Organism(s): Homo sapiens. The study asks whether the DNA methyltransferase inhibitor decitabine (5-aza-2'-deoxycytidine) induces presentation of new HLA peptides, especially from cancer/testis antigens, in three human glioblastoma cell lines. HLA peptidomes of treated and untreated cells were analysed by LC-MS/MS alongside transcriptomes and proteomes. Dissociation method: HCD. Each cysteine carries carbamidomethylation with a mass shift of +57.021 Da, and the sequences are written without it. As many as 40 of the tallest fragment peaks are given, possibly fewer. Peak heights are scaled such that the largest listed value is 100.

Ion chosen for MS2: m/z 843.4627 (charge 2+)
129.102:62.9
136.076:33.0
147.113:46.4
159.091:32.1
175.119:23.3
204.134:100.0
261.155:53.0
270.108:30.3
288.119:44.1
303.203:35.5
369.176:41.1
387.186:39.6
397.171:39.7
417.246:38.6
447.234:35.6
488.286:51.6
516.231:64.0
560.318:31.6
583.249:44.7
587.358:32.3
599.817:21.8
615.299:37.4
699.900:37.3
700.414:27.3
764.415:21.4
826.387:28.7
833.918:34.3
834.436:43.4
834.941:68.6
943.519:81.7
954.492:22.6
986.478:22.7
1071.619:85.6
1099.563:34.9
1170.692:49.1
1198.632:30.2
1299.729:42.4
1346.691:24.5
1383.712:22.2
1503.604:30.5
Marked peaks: y1-H2O 129.102, y1 147.113, y2 204.134, b3-H2O 270.108, b3 288.119, y3 303.203, b4-H2O 369.176, b4 387.186, y4 417.246, y5 488.286, b5 516.231, y6 587.358, b11^2 599.817, b6 615.299, y13^2 699.900, y14^2 764.415, precursor-NH3^2 834.941, y9 943.519, b9 986.478, y10 1071.619, b10 1099.563, y11 1170.692, b11 1198.632, y12 1299.729, b13 1383.712
Assignment: ASEVEVKNEIVANVGK - 0.99
Modified residues: none
Chemical formula: C72H124N20O26
Error: +6.7 ppm
Protein: Leucine-rich repeat flightless-interacting protein 1 (LRRFIP1, Q32MZ4)
Protein positions: 299-314
Species: Homo sapiens
Measured neutral mass: 1684.911 Da